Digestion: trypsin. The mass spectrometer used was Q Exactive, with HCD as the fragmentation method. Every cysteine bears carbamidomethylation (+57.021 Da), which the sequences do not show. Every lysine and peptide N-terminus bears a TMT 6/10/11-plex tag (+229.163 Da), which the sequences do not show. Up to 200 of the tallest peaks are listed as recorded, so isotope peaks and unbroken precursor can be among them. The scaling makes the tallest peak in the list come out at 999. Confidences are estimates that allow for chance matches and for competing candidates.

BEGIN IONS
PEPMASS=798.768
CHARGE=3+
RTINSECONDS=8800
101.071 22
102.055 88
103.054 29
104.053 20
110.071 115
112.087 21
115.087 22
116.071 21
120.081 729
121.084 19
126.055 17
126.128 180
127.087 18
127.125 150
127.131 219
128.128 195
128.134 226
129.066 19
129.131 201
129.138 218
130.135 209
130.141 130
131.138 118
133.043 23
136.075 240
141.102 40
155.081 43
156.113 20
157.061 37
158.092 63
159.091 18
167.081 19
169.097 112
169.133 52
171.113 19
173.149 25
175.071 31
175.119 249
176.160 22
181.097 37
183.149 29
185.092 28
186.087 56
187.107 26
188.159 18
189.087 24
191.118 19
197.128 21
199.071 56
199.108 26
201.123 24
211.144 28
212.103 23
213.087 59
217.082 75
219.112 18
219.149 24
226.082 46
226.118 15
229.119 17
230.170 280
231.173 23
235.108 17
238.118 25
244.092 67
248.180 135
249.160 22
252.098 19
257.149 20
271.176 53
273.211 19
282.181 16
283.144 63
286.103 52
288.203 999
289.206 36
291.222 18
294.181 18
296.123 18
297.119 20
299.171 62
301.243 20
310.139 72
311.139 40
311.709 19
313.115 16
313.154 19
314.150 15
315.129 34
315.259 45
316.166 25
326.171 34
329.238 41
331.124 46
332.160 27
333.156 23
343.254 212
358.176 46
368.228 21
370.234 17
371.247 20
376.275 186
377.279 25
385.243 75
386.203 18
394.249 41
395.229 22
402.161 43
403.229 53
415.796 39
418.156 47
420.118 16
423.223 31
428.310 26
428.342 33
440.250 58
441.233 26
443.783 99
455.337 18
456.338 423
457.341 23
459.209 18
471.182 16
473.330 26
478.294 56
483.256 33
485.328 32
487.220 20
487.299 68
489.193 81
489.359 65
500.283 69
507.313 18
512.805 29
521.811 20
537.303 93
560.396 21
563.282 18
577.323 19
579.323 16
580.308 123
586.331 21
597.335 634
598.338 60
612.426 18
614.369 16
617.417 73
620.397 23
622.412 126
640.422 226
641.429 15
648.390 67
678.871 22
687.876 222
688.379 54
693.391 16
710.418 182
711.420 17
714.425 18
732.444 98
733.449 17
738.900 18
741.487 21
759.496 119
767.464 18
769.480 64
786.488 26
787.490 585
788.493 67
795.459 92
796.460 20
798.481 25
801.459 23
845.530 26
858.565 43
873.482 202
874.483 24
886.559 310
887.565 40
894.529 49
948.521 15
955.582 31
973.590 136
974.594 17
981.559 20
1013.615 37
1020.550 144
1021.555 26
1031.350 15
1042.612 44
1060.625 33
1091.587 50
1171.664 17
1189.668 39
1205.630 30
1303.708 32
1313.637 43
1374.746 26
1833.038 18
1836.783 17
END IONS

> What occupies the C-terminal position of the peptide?
Arginine, written R.

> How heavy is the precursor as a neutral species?
That works out to 2393.282 Da: (m/z − 1.00728) × 3.

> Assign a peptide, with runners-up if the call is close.
LLPSFVSSENAFYLPPDLR
Estimated probability: 99%

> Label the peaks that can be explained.
102.055: imm. E
112.087: imm. R-NH3
120.081: imm. F
121.084: imm. F isotope
126.128: reporter ion
127.125: reporter ion
127.131: reporter ion
128.128: reporter ion
128.134: reporter ion
129.131: reporter ion
129.138: reporter ion
130.135: reporter ion
130.141: reporter ion
131.138: reporter ion
136.075: imm. Y
157.061: SS-H2O internal
158.092: y1-NH3+
167.081: PS-H2O internal
169.097: VS-H2O internal
175.071: SS internal
175.119: y1+
183.149: LP-CO internal
185.092: PS internal
186.087: NA internal
187.107: VS internal
189.087: SE-CO internal
191.118: AF-CO internal
199.071: SE-H2O internal
201.123: DL-CO internal
211.144: LP internal
213.087: PD internal
217.082: SE internal
219.112: AF internal
226.082: EN-H2O internal
229.119: DL internal
230.170: whole tag
231.173: whole tag isotope
235.108: SF internal
244.092: EN internal
271.176: y2-NH3+
283.144: FY-CO internal
288.203: y2+
289.206: y2+ isotope
297.119: ENA-H2O internal
299.171: y5++
310.139: PPD internal
311.139: FY internal
313.115: SEN-H2O internal
314.150: PSF-H2O internal
315.129: ENA internal
315.259: a1+
326.171: PDL internal
331.124: SEN internal
332.160: PSF internal
333.156: NAF internal
343.254: b1+
386.203: y3-NH3+
402.161: SENA internal
403.229: y3+
418.156: SSEN internal
423.223: LPPD internal
428.342: a2+
456.338: b2+
457.341: b2+ isotope
483.256: y4-NH3+
500.283: y4+
579.323: y5-H2O+
580.308: y5-NH3+
597.335: y5+
598.338: y5+ isotope
612.426: a4+
622.412: b4-H2O+
640.422: b4+
641.429: b4+ isotope
693.391: y6-NH3+
710.418: y6+
711.420: y6+ isotope
759.496: a5+
769.480: b5-H2O+
787.490: b5+
788.493: b5+ isotope
858.565: a6+
873.482: y7+
874.483: y7+ isotope
886.559: b6+
887.565: b6+ isotope
955.582: b7-H2O+
973.590: b7+
974.594: b7+ isotope
1020.550: y8+
1021.555: y8+ isotope
1042.612: b8-H2O+
1060.625: b8+
1091.587: y9+
1171.664: b9-H2O+
1189.668: b9+
1205.630: y10+
1303.708: b10+
1374.746: b11+

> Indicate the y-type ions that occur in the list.
y1, y2, y3, y4, y5, y6, y7, y8, y9 and y10.

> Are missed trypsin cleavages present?
Zero missed sites.